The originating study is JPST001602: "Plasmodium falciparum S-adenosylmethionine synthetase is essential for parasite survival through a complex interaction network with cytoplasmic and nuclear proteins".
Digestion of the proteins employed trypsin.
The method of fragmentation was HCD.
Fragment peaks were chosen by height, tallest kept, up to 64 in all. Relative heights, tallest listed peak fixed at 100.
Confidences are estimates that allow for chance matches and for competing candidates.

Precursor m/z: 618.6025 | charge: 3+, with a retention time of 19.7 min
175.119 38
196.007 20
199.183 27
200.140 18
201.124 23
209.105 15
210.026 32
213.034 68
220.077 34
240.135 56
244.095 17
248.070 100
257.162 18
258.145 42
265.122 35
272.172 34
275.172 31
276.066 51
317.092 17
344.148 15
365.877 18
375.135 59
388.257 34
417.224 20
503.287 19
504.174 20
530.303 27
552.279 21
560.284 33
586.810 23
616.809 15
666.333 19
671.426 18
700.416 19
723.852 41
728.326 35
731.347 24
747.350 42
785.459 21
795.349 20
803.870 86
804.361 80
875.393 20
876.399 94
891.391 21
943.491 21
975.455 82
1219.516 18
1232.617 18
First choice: SC(cam)C(cam)DVEKVEEDDLQK
Estimated confidence: high
Calculated monoisotopic mass: 1852.7819 Da; Precursor mass error: +2.0 ppm; Share of listed intensity explained: 52%; Bonds covered: 11 of 14; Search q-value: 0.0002; Residues whose order the peaks leave open: S1-C2, E10-D11, Q14-K15
Interpreted peaks:
175.119 38 ?
196.007 20 ?
199.183 27 ?
200.140 18 ?
201.124 23 ?
209.105 15 ?
210.026 32 ?
213.034 68 ?
220.077 34 a2
240.135 56 ?
244.095 17 ?
248.070 100 b2
257.162 18 y2-H2O
258.145 42 y2-NH3
265.122 35 ?
272.172 34 ?
275.172 31 y2
276.066 51 int(C(cam)D)
317.092 17 ?
344.148 15 int(DVE)
365.877 18 ?
375.135 59 int(C(cam)DV)
388.257 34 y3
417.224 20 ?
503.287 19 y4
504.174 20 int(C(cam)DVE)
530.303 27 ?
552.279 21 y9²⁺
560.284 33 ?
586.810 23 ?
616.809 15 y10²⁺
666.333 19 y11²⁺
671.426 18 ?
700.416 19 ?
723.852 41 y12²⁺
728.326 35 ?
731.347 24 ?
747.350 42 y6
785.459 21 ?
795.349 20 y13-NH3²⁺
803.870 86 y13²⁺
804.361 80 ?
875.393 20 ?
876.399 94 y7
891.391 21 ?
943.491 21 ?
975.455 82 y8
1219.516 18 ?
1232.617 18 y10